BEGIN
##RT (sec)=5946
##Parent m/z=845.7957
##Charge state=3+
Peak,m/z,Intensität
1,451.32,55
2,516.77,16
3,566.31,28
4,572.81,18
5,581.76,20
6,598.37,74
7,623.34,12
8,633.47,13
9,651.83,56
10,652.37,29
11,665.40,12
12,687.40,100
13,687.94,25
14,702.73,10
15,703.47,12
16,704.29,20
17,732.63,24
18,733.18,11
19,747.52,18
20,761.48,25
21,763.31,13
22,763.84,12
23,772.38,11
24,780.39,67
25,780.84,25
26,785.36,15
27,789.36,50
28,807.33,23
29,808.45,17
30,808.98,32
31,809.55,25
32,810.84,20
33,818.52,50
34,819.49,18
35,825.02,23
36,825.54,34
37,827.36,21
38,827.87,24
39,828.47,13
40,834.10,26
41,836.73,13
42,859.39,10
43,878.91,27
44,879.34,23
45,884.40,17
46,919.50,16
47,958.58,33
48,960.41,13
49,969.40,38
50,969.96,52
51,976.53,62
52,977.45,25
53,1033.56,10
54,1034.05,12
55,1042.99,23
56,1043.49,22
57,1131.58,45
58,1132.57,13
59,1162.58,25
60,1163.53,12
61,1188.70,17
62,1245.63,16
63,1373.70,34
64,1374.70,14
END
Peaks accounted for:
451.32  y(1)
598.37  y(2)
761.48  y(3)
818.52  y(4)
919.50  y(5)
976.53  y(6)
1162.58  y(7)
581.76  y(7)^2
702.73  y(11)^2
747.52  b(4)
1131.58  b(8)
1188.70  b(9)
1245.63  b(10)
623.34  b(10)^2
651.83  b(11)^2
1373.70  b(12)
687.40  b(12)^2
780.39  b(13)^2
808.98  b(14)^2
859.39  b(15)^2
969.96  b(17)^2
1042.99  b(18)^2
878.91  b(16)-18^2
1034.05  b(18)-18^2
819.49  y(4) isotope
977.45  y(6) isotope
1132.57  b(8) isotope
1163.53  y(7) isotope
1374.70  b(12) isotope
Candidate: [+304.2071]-DLTLVDAVGGGAWGTGYFK[+304.2071] (confidence 99%)
Elemental formula: C105[13C]14H181N23[15N]4O33
Precursor mass error: -0.5 ppm
Bond coverage: 12 of 18
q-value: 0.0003
Protein: Oxidoreductase (KY5_0855c, A0A291Q2X6)
Location: 124-142
Organism: Streptomyces formicae
Residues whose order the peaks leave open: D1-L4, V5-V8

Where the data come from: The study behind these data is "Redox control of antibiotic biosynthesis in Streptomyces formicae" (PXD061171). The sample analysed here came from Streptomyces formicae. Recorded for this sample: material: whole-cell biomass; medium: SFM agar; time: 5 days growth. Enzyme: trypsin. Instrument: Orbitrap Eclipse, CID. Low-resolution MS/MS; allow 0.5 m/z on fragment masses.